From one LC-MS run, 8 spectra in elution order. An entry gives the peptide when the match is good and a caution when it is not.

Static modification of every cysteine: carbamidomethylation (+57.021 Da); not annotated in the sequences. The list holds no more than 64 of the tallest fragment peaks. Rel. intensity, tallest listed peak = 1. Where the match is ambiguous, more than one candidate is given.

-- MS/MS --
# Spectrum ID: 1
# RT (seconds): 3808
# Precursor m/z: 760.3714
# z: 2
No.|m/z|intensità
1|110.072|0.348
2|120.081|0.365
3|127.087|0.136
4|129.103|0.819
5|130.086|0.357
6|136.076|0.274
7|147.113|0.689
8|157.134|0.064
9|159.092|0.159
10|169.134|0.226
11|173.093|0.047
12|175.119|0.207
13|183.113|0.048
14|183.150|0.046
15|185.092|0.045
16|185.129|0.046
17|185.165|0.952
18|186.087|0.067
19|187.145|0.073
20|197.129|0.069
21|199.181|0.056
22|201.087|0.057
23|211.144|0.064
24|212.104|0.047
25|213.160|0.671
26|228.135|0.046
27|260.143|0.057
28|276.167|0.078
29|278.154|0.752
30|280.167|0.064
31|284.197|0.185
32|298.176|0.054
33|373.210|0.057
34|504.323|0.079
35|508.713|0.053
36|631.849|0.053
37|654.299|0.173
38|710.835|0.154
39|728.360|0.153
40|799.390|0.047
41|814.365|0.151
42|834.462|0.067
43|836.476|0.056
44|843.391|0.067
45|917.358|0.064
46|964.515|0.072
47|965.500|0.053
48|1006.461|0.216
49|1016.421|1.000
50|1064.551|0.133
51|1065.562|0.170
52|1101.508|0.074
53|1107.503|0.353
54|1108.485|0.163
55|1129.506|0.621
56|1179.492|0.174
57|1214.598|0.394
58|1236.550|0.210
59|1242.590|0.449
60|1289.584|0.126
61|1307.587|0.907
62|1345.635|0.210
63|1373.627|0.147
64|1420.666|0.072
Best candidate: VLAETYDSDLIMK with a sodium ion in place of a proton (+21.982 Da) (unlocalised)
Match confidence: highly likely, 90%
Explained peaks: y1-H2O (129.103), y1-NH3 (130.086), imm(Y) (136.076), y1 (147.113), int. LA-CO (157.134), int. AE-CO (173.093), int. LA (185.129), a2 (185.165), int. AE (201.087), b2 (213.160), y2-H2O (260.143), y2 (278.154), b3 (284.197), y4 (504.323), y11²⁺ (654.299), y12²⁺ (710.835), y6 (728.360), y7 (843.391), y8 (1006.461), b9 (1016.421), a10 (1101.508), y9 (1107.503), b10 (1129.506), a11 (1214.598), y10 (1236.550), b11 (1242.590), y11-H2O (1289.584), y11 (1307.587), a12 (1345.635), b12 (1373.627), y12 (1420.666)

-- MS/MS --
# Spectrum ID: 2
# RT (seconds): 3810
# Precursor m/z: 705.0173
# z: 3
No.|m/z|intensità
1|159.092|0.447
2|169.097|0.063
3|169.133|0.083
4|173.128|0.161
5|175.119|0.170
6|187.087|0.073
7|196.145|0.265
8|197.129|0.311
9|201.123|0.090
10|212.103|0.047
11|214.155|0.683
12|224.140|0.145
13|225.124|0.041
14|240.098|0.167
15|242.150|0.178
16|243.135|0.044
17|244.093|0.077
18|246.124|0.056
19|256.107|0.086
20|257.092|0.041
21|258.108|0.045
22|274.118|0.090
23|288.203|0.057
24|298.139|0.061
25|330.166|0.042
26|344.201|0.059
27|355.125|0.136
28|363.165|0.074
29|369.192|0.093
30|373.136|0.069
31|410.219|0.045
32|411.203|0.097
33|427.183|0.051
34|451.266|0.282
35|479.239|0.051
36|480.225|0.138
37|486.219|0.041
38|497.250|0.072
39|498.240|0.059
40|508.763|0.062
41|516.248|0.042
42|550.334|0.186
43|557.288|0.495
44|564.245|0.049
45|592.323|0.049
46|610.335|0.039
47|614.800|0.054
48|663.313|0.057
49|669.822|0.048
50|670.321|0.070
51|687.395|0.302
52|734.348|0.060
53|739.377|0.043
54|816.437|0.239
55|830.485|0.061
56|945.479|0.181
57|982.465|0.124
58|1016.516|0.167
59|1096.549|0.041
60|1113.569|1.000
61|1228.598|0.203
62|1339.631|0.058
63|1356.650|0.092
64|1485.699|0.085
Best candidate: QIWSIEQDPAEEHVYIR
Match confidence: more likely than not, 75%
Explained peaks: imm(W) (159.092), int. PA (169.097), int. SI-CO (173.128), y1 (175.119), int. SI (201.123), a2 (214.155), b2-H2O (224.140), b2-NH3 (225.124), int. EQ-H2O (240.098), b2 (242.150), int. IE (243.135), int. QD (244.093), int. WS-CO (246.124), int. WS-H2O (256.107), int. EQ (258.108), int. WS (274.118), y2 (288.203), int. PAE (298.139), int. SIE (330.166), y5²⁺ (344.201), int. EQD-H2O (355.125), int. EQD (373.136), b3-H2O (410.219), b3-NH3 (411.203), int. PAEE (427.183), y3 (451.266), int. IEQD (486.219), b4-H2O (497.250), b4-NH3 (498.240), y8²⁺ (508.763), int. WSIE (516.248), y4 (550.334), y9²⁺ (557.288), int. PAEEH (564.245), b5-H2O (610.335), y10²⁺ (614.800), int. PAEEHV (663.313), y11-H2O²⁺ (669.822), y11-NH3²⁺ (670.321), y5 (687.395), y12-H2O²⁺ (734.348), b6-H2O (739.377), y6 (816.437), y7 (945.479), b8-H2O (982.465), y8 (1016.516), y9-NH3 (1096.549), y9 (1113.569), y10 (1228.598), y11-NH3 (1339.631), y11 (1356.650), y12 (1485.699)

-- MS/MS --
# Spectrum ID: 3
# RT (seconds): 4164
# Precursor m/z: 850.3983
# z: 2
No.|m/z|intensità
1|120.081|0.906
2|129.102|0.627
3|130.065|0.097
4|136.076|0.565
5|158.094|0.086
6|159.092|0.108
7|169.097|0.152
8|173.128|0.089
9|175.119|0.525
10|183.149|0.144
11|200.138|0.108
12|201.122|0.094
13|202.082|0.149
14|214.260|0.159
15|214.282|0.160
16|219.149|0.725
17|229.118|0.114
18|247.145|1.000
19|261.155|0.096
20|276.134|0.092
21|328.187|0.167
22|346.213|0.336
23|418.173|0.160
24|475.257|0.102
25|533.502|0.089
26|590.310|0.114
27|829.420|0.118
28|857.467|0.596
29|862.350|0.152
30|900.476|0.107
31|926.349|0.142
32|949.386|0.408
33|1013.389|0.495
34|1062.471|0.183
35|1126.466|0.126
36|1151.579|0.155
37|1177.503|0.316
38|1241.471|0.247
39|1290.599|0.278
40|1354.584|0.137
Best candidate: VFVLDISGSM[Oxidation]N[Deamidated]TEDR
Match confidence: highly likely, 85%
Theoretical neutral mass: 1698.7771 Da
Explained peaks: imm(F) (120.081), y1-NH3 (158.094), int. IS-CO (173.128), y1 (175.119), int. IS (201.122), a2 (219.149), int. LD (229.118), b2 (247.145), int. VLD (328.187), b3 (346.213), int. FVLD (475.257), y8-CH4SO (862.350), b9-H2O (900.476), y8 (926.349), y9-CH4SO (949.386), y9 (1013.389), y10-CH4SO (1062.471), y10 (1126.466), y11-CH4SO (1177.503), y12 (1354.584)

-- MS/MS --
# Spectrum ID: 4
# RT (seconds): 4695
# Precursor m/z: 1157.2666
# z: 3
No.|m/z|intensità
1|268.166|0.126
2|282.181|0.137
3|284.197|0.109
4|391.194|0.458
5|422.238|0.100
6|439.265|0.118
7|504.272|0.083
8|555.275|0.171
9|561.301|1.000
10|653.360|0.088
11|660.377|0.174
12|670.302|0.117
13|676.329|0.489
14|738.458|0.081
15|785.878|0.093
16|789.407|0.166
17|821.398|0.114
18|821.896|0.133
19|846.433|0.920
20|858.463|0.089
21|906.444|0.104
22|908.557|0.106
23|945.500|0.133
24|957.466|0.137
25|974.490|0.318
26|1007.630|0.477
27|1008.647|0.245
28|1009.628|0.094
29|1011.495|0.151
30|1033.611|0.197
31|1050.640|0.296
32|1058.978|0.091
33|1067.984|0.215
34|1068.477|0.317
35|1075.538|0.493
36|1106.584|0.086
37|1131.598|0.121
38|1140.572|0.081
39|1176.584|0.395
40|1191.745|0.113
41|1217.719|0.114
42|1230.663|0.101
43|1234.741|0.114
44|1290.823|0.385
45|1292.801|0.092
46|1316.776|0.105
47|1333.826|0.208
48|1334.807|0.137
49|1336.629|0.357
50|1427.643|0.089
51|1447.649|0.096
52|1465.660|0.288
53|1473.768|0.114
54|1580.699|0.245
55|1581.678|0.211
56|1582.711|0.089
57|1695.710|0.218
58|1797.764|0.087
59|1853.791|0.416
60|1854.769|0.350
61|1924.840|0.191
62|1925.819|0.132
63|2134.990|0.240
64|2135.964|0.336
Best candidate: RQSPMFNHLSGVSEAIGALGWVSVSPTPGPYVK selected as M+1
Match confidence: highly likely, 90%
Theoretical neutral mass: 3467.7660 Da
Explained peaks: y6 (660.377), b14²⁺ (785.878), b15²⁺ (821.398), b15²⁺+i (821.896), y8 (858.463), b17²⁺ (906.444), y9 (945.500), y11 (1131.598), y12 (1230.663), y14 (1473.768)

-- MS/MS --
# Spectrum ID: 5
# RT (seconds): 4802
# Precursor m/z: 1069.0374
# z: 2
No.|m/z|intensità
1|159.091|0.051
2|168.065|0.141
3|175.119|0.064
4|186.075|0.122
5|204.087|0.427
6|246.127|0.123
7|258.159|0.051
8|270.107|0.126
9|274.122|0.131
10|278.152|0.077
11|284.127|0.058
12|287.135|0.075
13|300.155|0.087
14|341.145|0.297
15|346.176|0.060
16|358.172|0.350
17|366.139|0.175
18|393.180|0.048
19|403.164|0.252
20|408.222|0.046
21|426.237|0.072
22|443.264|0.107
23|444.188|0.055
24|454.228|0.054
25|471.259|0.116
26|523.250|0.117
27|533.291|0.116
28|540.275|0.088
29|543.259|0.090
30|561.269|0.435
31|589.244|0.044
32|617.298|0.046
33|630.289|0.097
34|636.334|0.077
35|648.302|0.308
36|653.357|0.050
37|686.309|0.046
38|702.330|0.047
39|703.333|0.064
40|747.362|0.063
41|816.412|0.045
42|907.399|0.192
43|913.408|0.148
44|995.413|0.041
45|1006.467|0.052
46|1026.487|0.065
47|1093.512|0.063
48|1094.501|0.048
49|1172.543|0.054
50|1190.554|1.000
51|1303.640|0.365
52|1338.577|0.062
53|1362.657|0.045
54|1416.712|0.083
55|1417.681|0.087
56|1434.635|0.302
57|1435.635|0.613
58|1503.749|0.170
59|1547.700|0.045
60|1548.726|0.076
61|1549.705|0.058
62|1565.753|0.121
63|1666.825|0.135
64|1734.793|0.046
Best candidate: K[Carbamyl]DAIYSILPSVCVSPADMK
Match confidence: highly likely, 90%
Theoretical neutral mass: 2136.0595 Da
Explained peaks: b2-NH3 (270.107), y2 (278.152), b2 (287.135), int. DAI (300.155), b3-NH3 (341.145), b3 (358.172), y3 (393.180), a4 (443.264), int. PSVC (444.188), b4-NH3 (454.228), b4 (471.259), y5-H2O (543.259), y5 (561.269), b5-NH3 (617.298), y6-H2O (630.289), y6 (648.302), b6-H2O (703.333), y7 (747.362), b7-H2O (816.412), y8 (907.399), y9 (1006.467), y10 (1093.512), y11-H2O (1172.543), y11 (1190.554), y12 (1303.640), y13 (1416.712), y14 (1503.749), y15 (1666.825)

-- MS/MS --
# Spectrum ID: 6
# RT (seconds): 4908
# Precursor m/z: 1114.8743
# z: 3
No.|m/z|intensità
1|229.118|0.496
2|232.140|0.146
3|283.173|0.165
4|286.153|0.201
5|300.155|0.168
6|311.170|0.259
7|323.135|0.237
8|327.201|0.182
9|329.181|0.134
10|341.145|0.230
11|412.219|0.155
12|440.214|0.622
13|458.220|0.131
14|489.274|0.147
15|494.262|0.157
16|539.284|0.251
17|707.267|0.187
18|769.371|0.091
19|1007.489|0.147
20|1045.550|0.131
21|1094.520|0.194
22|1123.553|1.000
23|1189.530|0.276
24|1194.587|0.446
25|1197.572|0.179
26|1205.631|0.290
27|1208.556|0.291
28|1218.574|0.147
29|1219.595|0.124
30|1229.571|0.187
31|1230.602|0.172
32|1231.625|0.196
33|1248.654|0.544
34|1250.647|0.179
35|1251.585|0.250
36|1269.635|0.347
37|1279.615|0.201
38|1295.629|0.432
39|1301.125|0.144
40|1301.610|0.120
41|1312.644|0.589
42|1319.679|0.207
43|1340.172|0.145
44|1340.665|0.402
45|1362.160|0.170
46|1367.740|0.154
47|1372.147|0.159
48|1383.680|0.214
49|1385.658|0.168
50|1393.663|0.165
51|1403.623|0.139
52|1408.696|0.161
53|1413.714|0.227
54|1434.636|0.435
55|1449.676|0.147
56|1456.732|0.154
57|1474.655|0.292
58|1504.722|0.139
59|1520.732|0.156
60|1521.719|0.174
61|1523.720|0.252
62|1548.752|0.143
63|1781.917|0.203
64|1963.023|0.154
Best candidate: no confident match

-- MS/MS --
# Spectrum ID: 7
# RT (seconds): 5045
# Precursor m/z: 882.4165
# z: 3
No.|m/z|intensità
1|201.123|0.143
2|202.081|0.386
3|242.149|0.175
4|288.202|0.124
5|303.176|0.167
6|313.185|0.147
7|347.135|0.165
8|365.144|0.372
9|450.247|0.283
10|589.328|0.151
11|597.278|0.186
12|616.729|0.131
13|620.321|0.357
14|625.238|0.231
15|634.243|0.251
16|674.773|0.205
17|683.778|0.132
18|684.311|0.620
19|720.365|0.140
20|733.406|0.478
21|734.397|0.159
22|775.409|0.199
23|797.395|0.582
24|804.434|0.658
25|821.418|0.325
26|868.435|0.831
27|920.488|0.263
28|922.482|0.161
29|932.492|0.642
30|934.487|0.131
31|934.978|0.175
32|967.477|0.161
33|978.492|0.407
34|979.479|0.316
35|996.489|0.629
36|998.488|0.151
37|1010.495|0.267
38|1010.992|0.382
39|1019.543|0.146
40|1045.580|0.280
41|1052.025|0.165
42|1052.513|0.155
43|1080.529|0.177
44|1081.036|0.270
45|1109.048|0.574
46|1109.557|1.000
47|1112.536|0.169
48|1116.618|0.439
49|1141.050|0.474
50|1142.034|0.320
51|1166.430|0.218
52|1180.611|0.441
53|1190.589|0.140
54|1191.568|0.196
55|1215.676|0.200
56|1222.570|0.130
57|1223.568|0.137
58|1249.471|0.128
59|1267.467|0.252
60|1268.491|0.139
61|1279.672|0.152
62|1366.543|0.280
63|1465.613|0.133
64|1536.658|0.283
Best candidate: NSYGGFSSTQDTVVALQALSM[Oxidation]FGAR plus a sodium ion in place of a proton (+21.982 Da), site not determined
Match confidence: highly likely, 90%
Explained peaks: int. TV (201.123), b2 (202.081), int. LQ (242.149), y3 (303.176), int. ALQ (313.185), b3-H2O (347.135), b3 (365.144), y4 (450.247), y5 (597.278), y6 (684.311), y7 (797.395), y8-CH4SO (804.434), y8 (868.435), y9-CH4SO (932.492), y9-H2O (978.492), y9 (996.489), y19²⁺ (1010.495), y19²⁺+i (1010.992), y10-CH4SO (1045.580), y21-CH4SO²⁺ (1080.529), y21-CH4SO²⁺+i (1081.036), y22-CH4SO²⁺ (1109.048), y10 (1109.557), y21²⁺ (1112.536), y11-CH4SO (1116.618), y22²⁺ (1141.050), b11 (1166.430), y11 (1180.611), y12-CH4SO (1215.676), y23²⁺ (1222.570), b12-H2O (1249.471), b12 (1267.467), y12 (1279.672), b13 (1366.543), b14 (1465.613), b15 (1536.658)

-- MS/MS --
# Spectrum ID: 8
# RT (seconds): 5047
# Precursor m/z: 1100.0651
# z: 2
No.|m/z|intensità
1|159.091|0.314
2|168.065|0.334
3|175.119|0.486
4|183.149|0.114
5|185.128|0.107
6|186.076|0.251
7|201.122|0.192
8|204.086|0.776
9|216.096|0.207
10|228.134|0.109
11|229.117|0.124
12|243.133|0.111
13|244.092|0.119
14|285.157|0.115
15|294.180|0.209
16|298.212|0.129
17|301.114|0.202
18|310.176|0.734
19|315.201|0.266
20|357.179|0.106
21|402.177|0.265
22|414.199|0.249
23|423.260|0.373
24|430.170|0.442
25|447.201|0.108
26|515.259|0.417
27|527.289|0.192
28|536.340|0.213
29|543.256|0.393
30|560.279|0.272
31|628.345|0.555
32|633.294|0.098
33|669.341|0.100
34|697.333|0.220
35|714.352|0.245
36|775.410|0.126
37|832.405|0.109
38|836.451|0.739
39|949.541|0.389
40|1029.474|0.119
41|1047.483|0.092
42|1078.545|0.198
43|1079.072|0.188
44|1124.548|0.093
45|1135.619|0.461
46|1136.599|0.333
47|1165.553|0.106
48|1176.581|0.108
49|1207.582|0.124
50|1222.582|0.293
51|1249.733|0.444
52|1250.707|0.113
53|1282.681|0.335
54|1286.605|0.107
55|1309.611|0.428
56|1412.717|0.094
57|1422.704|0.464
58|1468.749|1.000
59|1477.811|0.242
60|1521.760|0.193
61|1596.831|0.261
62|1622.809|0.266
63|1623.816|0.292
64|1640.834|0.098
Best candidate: AGFGNLK[Carbamyl]GEFWLGNEIIYK
Match confidence: highly likely, 90%
Theoretical neutral mass: 2198.1160 Da
Explained peaks: imm(W) (159.091), int. GNL (285.157), int. GNE (301.114), y2 (310.176), int. NEI (357.179), int. LGNE (414.199), y3 (423.260), b5-NH3 (430.170), b5 (447.201), y4 (536.340), b6-NH3 (543.256), b6 (560.279), b7-NH3 (714.352), b15²⁺ (832.405), y7 (836.451), y8 (949.541), b10-NH3 (1047.483), y9 (1135.619), y10 (1282.681), y12 (1468.749), y13-NH3 (1622.809), y13-NH3+i (1623.816)

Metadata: Sample source (organism): Dreissena polymorpha. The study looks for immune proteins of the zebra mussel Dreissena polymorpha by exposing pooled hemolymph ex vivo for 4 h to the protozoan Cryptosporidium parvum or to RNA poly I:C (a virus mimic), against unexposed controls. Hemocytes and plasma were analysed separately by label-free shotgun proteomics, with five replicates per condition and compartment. Enzymatic digestion was performed using trypsin. Acquired on Q Exactive HF.